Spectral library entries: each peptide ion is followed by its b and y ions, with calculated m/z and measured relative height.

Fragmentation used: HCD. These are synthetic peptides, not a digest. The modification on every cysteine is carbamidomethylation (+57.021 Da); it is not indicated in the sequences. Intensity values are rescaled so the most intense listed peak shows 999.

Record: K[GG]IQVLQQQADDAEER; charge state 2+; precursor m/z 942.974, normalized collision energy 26
- (175.119 | 90) = y1
- (304.162 | 160) = y2
- (356.229 | 400) = b2
- (433.204 | 120) = y3
- (484.288 | 430) = b3
- (504.241 | 250) = y4
- (583.356 | 549) = b4
- (619.268 | 270) = y5
- (696.440 | 629) = b5
- (734.295 | 260) = y6
- (765.363 | 190) = y13^2+
- (805.332 | 410) = y7
- (824.499 | 340) = b6
- (933.391 | 470) = y8
- (952.557 | 250) = b7
- (1061.449 | 609) = y9
- (1080.616 | 200) = b8
- (1151.653 | 150) = b9
- (1189.508 | 959) = y10
- (1266.680 | 100) = b10
- (1302.592 | 999) = y11
- (1381.707 | 80) = b11
- (1401.661 | 509) = y12
- (1452.744 | 50) = b12
- (1529.719 | 599) = y13
- (1581.787 | 30) = b13
- (1642.803 | 40) = y14

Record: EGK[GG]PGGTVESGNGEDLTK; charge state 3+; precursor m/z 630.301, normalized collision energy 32
- (147.113 | 190) = y1
- (187.071 | 40) = b2
- (248.160 | 280) = y2
- (361.245 | 160) = y3
- (371.180 | 20) = b7^2+
- (429.209 | 589) = b3
- (460.720 | 30) = y9^2+
- (476.271 | 250) = y4
- (526.262 | 30) = b4
- (583.283 | 40) = b5
- (605.314 | 100) = y5
- (640.305 | 70) = b6
- (662.336 | 460) = y6
- (730.847 | 200) = y15^2+
- (741.353 | 410) = b7
- (776.378 | 300) = y7
- (833.400 | 719) = y8
- (840.421 | 170) = b8
- (920.432 | 999) = y9
- (969.464 | 60) = b9
- (1049.475 | 639) = y10
- (1148.543 | 50) = y11

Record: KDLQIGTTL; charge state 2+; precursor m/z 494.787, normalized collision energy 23
- (132.102 | 619) = y1
- (233.150 | 999) = y2
- (244.129 | 50) = b2
- (328.192 | 30) = b6^2+
- (334.197 | 80) = y3
- (357.213 | 140) = b3
- (378.716 | 60) = b7^2+
- (391.219 | 210) = y4
- (429.240 | 50) = b8^2+
- (485.272 | 270) = b4
- (504.303 | 320) = y5
- (598.356 | 859) = b5
- (632.361 | 60) = y6
- (655.377 | 180) = b6
- (745.445 | 20) = y7
- (756.425 | 669) = b7
- (857.473 | 759) = b8